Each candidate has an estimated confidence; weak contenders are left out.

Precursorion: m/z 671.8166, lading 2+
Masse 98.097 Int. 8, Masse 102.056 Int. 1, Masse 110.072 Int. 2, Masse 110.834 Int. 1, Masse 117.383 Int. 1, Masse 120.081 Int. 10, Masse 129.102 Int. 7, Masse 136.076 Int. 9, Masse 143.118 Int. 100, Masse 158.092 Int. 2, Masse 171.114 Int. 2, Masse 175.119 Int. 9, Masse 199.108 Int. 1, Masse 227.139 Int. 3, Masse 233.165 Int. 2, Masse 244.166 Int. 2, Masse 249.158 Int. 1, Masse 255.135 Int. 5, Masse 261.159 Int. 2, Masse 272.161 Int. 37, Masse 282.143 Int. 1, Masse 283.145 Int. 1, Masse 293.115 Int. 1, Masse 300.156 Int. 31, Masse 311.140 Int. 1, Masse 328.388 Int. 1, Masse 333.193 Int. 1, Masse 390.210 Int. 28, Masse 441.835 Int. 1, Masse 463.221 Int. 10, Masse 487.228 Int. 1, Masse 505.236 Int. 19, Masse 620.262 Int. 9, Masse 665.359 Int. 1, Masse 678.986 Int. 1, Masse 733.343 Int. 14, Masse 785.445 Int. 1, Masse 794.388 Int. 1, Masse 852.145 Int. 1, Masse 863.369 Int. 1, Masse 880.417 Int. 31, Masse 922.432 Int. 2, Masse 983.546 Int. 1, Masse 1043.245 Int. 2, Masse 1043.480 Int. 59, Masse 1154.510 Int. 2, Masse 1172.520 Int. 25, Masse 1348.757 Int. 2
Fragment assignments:
* 143.12 = a(1)
* 1043.48 = y(9)
* 272.16 = a(2)
* 880.42 = y(8)
* 300.16 = b(2)
* 390.21 = y(4)
* 1172.52 = y(10)
* 505.24 = y(5)
* 733.34 = y(7)
* 463.22 = b(3)
* 120.08 = immonium F
* 620.26 = y(6)
* 175.12 = y(1)
* 136.08 = immonium Y
* 233.17 = int. FL-CO
* 1154.51 = y(10)-H2O
* 158.09 = y(1)-NH3
* 171.11 = b(1)
* 261.16 = int. FL
* 283.15 = int. YF-CO
* 102.06 = immonium E
* 311.14 = int. YF
* 487.23 = y(5)-H2O
* 293.12 = int. EY
* 282.14 = b(2)-H2O
* 333.19 = y(3)
Peptide: [Carbamidomethyl]-IEYFLDDGASR
Confidence: very likely, 85%
Alternatives: other [long shot, 15%]
Modifications: carbamidomethylation on the N-terminus; Chemical formula: C59H87N15O21; Mass error: -1.1 ppm; Matched intensity: 90%; Cleavages seen: 9 of 10; Protein match: Cupin type-2 domain-containing protein (BJF96_g7745, A0A2J8BW10); Neutral mass: 1341.619 Da

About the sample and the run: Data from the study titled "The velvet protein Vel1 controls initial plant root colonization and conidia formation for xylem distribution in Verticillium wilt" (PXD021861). In terms of species, the sample is from Verticillium dahliae JR2. Conditions of this sample: strain: JR2; material: mycelium; medium: potato dextrose medium; time: 72 h growth; extract: GFP-Trap affinity pull-down. The proteins were cleaved with trypsin. Measured on Q Exactive HF. Fragment peaks have been charge-reduced to 1+ wherever their charge could be determined.